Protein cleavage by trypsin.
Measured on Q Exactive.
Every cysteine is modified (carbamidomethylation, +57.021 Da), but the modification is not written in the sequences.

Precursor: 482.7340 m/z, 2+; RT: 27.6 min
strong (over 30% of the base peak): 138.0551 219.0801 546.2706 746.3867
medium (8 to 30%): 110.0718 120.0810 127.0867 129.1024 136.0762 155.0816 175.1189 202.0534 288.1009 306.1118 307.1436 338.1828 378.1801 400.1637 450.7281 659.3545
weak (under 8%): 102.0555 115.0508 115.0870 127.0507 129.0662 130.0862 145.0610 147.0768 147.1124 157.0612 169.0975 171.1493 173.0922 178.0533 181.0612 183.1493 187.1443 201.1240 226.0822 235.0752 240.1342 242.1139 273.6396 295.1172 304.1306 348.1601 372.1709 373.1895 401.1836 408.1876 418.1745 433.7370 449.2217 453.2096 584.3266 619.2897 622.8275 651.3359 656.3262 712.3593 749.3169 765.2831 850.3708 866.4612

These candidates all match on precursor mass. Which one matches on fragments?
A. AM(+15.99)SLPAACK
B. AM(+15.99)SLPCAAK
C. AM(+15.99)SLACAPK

Answer: A
b and y ions with a match: 10 for A, 8 for B and 7 for C.

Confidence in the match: 0.99
Ion assignments:
ion	m/z
y1-H2O	129.1024
y1-NH3	130.0862
y1	147.1124
b2-CH4SO	155.0816
int(PA)	169.0975
int(SL)	201.1240
b2	219.0801
int(M(+15.99)S)	235.0752
int(PAA)	240.1342
b3-CH4SO	242.1139
y5 2+	273.6396
b3-H2O	288.1009
b3	306.1118
y2	307.1436
int(M(+15.99)SL)	348.1601
y3	378.1801
int(PAAC)	400.1637
b4-H2O	401.1836
y4	449.2217
y5	546.2706
y6	659.3545
y7	746.3867